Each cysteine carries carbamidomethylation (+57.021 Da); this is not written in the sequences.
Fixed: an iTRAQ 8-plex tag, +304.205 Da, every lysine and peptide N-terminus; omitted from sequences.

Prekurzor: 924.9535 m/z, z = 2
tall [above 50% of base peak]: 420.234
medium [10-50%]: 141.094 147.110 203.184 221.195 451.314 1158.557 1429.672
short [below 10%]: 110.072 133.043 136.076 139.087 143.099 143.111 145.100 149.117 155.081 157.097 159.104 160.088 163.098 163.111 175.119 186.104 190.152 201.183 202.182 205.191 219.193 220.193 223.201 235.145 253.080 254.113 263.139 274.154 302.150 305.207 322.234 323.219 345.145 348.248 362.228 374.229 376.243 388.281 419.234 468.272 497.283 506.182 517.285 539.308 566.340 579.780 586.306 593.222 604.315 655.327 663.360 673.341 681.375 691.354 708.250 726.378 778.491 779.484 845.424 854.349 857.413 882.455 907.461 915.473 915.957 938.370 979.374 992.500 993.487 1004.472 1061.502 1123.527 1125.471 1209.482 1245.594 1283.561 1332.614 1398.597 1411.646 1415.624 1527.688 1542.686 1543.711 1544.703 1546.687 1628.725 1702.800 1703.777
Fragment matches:
mz,ion
133.043,immonium C(cam)
155.081,internal-PG
302.150,internal-PGF
420.234,b1
451.314,y1
517.285,b2
566.340,y2
579.780,y7++
586.306,b3-H2O
604.315,b3
663.360,a4
673.341,b4-H2O
691.354,b4
726.378,y3
845.424,b6
857.413,y4
915.957,precursor-H2O++
992.500,b7
1004.472,y5
1061.502,y6
1123.527,b8
1158.557,y7
1245.594,y8
1283.561,b9
1332.614,y9
1398.597,b10
1411.646,y10-H2O
1429.672,y10
Hits:
#1 DPSSPGFMCDK: very high
Molecular formula: C65[13C]14H125N19[15N]2O25S2
Calculated monoisotopic mass: 1847.9007 Da
Precursor error: -4.5 ppm
Backbone bonds with an ion: 10 of 10
From protein: Peritrophin-44-like protein (C7M84_000705, A0A3R7PRT5)
Species: Penaeus vannamei
Measured neutral mass: 1847.892 Da
Order not fixed by the main ion series: none

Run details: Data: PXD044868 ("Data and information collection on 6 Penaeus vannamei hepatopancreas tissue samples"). Taxonomy: Penaeus vannamei. Sample details: material: hepatopancreas; treatment: white spot syndrome virus infection; time: 12 h post infection. The protein sample was treated with trypsin for digestion. Which instrument? Q Exactive HF.